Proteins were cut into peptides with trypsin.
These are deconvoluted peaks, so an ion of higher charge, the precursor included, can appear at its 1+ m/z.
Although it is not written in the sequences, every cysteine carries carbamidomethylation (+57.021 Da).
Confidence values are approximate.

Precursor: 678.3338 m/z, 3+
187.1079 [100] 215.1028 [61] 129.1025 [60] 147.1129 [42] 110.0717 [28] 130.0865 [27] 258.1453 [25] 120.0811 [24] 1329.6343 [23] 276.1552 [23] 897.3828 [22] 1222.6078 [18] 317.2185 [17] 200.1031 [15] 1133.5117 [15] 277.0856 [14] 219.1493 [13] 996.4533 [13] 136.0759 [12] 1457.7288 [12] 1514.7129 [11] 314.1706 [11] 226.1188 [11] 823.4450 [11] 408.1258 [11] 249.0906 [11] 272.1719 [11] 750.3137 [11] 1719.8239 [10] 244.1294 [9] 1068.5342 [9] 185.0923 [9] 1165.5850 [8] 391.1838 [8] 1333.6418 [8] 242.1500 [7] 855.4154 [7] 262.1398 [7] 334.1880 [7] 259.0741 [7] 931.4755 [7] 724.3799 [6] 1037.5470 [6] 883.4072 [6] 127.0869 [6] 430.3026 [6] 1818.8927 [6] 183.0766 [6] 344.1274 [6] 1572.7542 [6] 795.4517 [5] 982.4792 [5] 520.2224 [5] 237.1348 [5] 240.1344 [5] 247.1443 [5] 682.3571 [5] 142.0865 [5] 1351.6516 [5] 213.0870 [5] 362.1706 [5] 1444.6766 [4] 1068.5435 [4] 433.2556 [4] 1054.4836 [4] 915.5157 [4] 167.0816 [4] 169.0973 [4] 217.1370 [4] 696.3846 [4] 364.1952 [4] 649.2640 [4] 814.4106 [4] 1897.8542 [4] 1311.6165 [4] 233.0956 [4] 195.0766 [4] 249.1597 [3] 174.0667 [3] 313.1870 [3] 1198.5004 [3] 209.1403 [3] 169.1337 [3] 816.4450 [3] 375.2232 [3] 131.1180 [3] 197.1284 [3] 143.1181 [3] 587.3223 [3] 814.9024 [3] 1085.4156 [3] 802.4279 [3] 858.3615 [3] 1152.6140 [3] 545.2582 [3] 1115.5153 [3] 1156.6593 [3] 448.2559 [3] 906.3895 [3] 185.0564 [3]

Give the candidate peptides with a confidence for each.
DVVFDKPVHVFTEEDEK - 99%

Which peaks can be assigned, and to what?
Imm-H 110.0717
Imm-F 120.0811
y1-H2O 129.1025
y1-NH3 130.0865
y1 147.1129
PV-CO internal 169.1337
a2 187.1079
PV internal 197.1284
VH-CO internal 209.1403
b2 215.1028
VF-CO internal 219.1493
VH internal 237.1348
DK internal 244.1294
VF internal 247.1443
y2-H2O 258.1453
y2 276.1552
b3 314.1706
PVH internal 334.1880
VFD internal 362.1706
y3 391.1838
PVHV internal 433.2556
y4 520.2224
y5 649.2640
y6 750.3137
y7 897.3828
y8 996.4533
b9 1037.5470
y9 1133.5117
y11-H2O 1311.6165
y11 1329.6343
y12 1457.7288
y13 1572.7542
y14 1719.8239
y15 1818.8927

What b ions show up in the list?
b2, b3 and b9.

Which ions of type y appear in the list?
y1, y2, y3, y4, y5, y6, y7, y8, y9, y11, y12, y13, y14 and y15.

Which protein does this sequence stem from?
SFRICE_001233 (SFRICE_001233, A0A2H1VSA4, Spodoptera frugiperda), residues 244 to 260; it is shared, with other genes numbering 1.

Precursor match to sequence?
Using the theoretical m/z of 678.3336, one obtains an error of +0.3 ppm.